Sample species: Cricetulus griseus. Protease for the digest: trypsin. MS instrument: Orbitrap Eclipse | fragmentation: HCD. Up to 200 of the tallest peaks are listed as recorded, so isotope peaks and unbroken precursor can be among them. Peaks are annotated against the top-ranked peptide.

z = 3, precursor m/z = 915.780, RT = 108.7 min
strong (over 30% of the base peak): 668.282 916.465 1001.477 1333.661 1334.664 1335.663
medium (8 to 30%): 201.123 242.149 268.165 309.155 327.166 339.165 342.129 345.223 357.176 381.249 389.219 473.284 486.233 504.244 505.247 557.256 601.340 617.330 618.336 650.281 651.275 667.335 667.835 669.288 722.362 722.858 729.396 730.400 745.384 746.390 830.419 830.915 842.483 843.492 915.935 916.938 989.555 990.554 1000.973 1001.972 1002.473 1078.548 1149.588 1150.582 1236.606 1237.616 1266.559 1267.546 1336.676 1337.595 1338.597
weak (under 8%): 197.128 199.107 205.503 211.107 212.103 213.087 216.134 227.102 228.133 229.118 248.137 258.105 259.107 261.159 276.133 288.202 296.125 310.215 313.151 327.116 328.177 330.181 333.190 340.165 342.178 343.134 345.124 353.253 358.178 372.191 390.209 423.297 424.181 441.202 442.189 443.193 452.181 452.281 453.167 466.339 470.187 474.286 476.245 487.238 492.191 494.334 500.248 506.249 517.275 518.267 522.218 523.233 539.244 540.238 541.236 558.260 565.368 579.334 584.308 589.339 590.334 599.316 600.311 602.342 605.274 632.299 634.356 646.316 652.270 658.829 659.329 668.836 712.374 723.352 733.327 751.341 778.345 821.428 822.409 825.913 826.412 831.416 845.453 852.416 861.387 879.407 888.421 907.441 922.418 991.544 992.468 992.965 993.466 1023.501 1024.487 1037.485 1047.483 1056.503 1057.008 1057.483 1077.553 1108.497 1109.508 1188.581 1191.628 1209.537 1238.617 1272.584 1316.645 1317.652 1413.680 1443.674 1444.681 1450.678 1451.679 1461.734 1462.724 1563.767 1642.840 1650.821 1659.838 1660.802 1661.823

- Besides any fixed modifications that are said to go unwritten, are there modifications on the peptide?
  Yes, it is modified: carbamidomethylation on C15.

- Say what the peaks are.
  [(288.202, "y2"), (345.223, "y3"), (473.284, "y4"), (601.340, "y5"), (729.396, "y6"), (842.483, "y7"), (989.555, "y8"), (1149.588, "y9"), (1236.606, "y10"), (1333.661, "y11"), (667.335, "y11++"), (1461.734, "y12"), (1659.838, "y14"), (830.419, "y14++"), (1000.973, "y17++"), (229.118, "b2"), (357.176, "b3"), (504.244, "b4"), (617.330, "b5"), (745.384, "b6"), (584.308, "y5-NH3"), (712.374, "y6-NH3"), (1316.645, "y11-NH3"), (658.829, "y11-NH3++"), (1444.681, "y12-NH3"), (722.362, "y12-H2O++"), (879.407, "y15-NH3++"), (992.468, "y17-NH3++"), (1056.503, "y18-NH3++"), (211.107, "b2-H2O"), (339.165, "b3-H2O"), (486.233, "b4-H2O"), (599.316, "b5-H2O"), (600.311, "b5-NH3"), (201.123, "a2"), (199.107, "int(PT)"), (213.087, "int(DP)"), (227.102, "int(PE)"), (228.133, "int(VQ)"), (242.149, "int(LQ)"), (248.137, "int(QF-CO)"), (261.159, "int(FL)"), (276.133, "int(QF)"), (309.155, "int(PTQ-H2O)"), (313.151, "int(QPS)"), (327.166, "int(PTQ)"), (342.129, "int(PED)"), (345.124, "int(PSC[+57.0215])"), (389.219, "int(QFL)"), (442.189, "int(DPTQ)"), (470.187, "int(QPED)"), (492.191, "int(PSC[+57.0215]F)"), (517.275, "int(QFLQ)"), (605.274, "int(PSC[+57.0215]FL)"), (340.165, "b3-H2O isotope"), (343.134, "int(PED) isotope"), (358.178, "b3 isotope"), (474.286, "y4 isotope"), (487.238, "b4-H2O isotope"), (505.247, "b4 isotope"), (506.249, "b4 2nd isotope"), (602.342, "y5 isotope"), (618.336, "b5 isotope"), (659.329, "y11-NH3++ isotope"), (667.835, "y11++ isotope"), (722.858, "y12-H2O++ isotope"), (730.400, "y6 isotope"), (746.390, "b6 isotope"), (830.915, "y14++ isotope"), (831.416, "y14++ 2nd isotope"), (843.492, "y7 isotope"), (990.554, "y8 isotope"), (992.965, "y17-NH3++ isotope"), (993.466, "y17-NH3++ 2nd isotope"), (1001.477, "y17++ isotope"), (1001.972, "y17++ 2nd isotope"), (1002.473, "y17++ 3rd isotope"), (1057.008, "y18-NH3++ isotope"), (1150.582, "y9 isotope"), (1237.616, "y10 isotope"), (1238.617, "y10 2nd isotope"), (1317.652, "y11-NH3 isotope"), (1334.664, "y11 isotope"), (1335.663, "y11 2nd isotope"), (1336.676, "y11 3rd isotope")]

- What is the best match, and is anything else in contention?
  EVQFLQPEDPTQPSC[+57.0215]FLQQQGLR
How sure: confident

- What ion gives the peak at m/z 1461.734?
  The annotation at m/z 1461.734 is y12, which stands for the last 12 residues (QPSCFLQQQGLR), charge 1+.

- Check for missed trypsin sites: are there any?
  No, none.